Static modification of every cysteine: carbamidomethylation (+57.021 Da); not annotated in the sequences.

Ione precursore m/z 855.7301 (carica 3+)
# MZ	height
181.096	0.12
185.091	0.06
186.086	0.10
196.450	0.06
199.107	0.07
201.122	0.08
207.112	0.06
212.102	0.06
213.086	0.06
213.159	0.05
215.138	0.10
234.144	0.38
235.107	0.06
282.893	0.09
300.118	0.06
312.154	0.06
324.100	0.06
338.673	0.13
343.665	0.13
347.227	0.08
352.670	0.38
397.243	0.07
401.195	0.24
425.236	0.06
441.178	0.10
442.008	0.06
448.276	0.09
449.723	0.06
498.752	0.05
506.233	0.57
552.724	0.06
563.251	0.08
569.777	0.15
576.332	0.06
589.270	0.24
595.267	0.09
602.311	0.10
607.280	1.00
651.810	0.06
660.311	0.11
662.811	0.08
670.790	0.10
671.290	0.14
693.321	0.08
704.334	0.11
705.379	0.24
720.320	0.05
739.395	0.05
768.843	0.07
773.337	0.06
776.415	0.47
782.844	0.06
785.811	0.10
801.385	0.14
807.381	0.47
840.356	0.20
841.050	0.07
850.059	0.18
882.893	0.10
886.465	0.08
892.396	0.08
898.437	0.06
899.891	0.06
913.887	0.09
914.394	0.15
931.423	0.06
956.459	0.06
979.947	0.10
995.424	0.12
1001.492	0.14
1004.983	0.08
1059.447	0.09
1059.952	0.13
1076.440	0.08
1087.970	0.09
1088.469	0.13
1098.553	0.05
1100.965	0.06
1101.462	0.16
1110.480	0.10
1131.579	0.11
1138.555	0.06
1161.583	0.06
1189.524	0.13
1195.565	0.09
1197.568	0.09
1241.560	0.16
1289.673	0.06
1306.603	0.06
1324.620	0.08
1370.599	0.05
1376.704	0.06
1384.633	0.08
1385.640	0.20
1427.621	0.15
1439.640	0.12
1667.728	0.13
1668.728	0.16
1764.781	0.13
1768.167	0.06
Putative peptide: RSFDTPPPPMDEGHDFYQTISK, probability 0.99
Modifications: none; Molecular formula: C114H165N29O37S; Monoisotopic mass: 2564.1642 Da; Precursor mass error: +1.7 ppm; Bond coverage: 16 of 21; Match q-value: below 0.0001; Protein: Phosphoglycerate mutase (pgam1b, A0A671TEY4); Position in protein: 117-138
Peak assignments:
234.144	y(2)
347.227	y(3)
448.276	y(4)
576.332	y(5)
739.395	y(6)
886.465	y(7)
1001.492	y(8)
1138.555	y(9)
569.777	y(9)^2
1195.565	y(10)
1324.620	y(11)
662.811	y(11)^2
1439.640	y(12)
720.320	y(12)^2
1667.728	y(14)
1764.781	y(15)
882.893	y(15)^2
931.423	y(16)^2
979.947	y(17)^2
506.233	b(4)
607.280	b(5)
704.334	b(6)
352.670	b(6)^2
801.385	b(7)
401.195	b(7)^2
898.437	b(8)
449.723	b(8)^2
1241.560	b(11)
1370.599	b(12)
1427.621	b(13)
782.844	b(14)^2
840.356	b(15)^2
913.887	b(16)^2
995.424	b(17)^2
1059.447	b(18)^2
1306.603	y(11)-H2O
589.270	b(5)-H2O
343.665	b(6)-H2O^2
1100.965	b(19)-H2O^2
1101.462	b(19)-NH3^2
181.096	internal-TP-H2O
199.107	internal-TP
201.122	internal-IS
207.112	internal-SF-CO
215.138	internal-TI
235.107	internal-SF
441.178	internal-PPMD
914.394	b(16)^2 13C
1059.952	b(18)^2 13C
1668.728	y(14) 13C

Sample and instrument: Taxonomy: Sparus aurata. The sample: material: skin mucus; treatment: hypoxia. The proteins had been digested by trypsin. Which instrument? Q Exactive.